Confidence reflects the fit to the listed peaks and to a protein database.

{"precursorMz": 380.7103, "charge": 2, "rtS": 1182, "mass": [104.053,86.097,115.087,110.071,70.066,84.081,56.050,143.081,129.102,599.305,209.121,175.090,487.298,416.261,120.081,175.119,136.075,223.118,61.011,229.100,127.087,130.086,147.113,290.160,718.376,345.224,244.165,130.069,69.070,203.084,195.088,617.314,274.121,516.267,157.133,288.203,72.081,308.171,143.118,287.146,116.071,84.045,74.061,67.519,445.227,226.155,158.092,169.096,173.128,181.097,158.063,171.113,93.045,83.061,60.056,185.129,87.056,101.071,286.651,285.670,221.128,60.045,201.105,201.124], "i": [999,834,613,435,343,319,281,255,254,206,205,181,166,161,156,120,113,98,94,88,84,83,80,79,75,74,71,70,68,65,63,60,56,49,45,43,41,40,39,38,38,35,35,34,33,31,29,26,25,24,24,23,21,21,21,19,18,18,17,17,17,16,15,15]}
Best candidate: AAMAAGLR, high, 99%
Formula: C31H57N11O9S
Bonds covered: 6 of 7
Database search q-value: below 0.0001
Source protein: HAD hydrolase, IA, variant 1 family protein (BG04_3162, A0A0B6AVV2)
Position in protein: 172-179
Species: Priestia megaterium
Neutral mass: 759.406 Da
Matched peaks: immonium L/I 86.097, immonium M 104.053, a2 115.087, b2 143.081, internal GL-28 143.118, y1-17 158.092, internal GL 171.113, internal AM-28 175.090, y1 175.119, internal AM 203.084, b3 274.121, y2 288.203, y3 345.224, y4 416.261, y5 487.298

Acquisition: The sample originates from Priestia megaterium NBRC 15308 = ATCC 14581. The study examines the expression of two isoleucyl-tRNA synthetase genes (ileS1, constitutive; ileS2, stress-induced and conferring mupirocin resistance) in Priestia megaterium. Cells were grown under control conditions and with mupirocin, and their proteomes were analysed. Conditions of this sample: strain: NBRC 15308 (ATCC 14581). Proteins were digested with trypsin. MS used: Q Exactive.